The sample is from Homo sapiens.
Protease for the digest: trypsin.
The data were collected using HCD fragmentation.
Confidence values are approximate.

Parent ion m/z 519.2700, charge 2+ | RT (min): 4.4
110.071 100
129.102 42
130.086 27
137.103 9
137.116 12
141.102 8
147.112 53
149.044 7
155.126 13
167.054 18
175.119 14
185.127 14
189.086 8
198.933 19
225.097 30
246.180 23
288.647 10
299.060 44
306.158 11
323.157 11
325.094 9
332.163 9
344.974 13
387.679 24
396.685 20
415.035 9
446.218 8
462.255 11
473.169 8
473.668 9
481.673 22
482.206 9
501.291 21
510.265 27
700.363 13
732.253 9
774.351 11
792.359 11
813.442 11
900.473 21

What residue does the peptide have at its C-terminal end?
Residue: lysine (K).

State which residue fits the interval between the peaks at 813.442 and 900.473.
A gap of 87.031 fits serine (S), residue mass 87.032.

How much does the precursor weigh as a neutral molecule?
Taking the proton mass 1.00728 off the m/z and then multiplying by 2 gives 1036.525 Da.

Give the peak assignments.
  110.071 H immonium
  129.102 y1-H2O
  130.086 y1-NH3
  147.112 y1
  225.097 b2
  246.180 y2
  288.647 b5 2+
  323.157 b6-H2O 2+
  332.163 b6 2+
  387.679 b7-H2O 2+
  396.685 b7 2+
  446.218 b8 2+
  462.255 y4
  510.265 parent-H2O 2+
  700.363 y6
  774.351 b7-H2O
  792.359 b7
  813.442 y7
  900.473 y8

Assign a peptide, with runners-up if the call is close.
HSITHSEVK 99%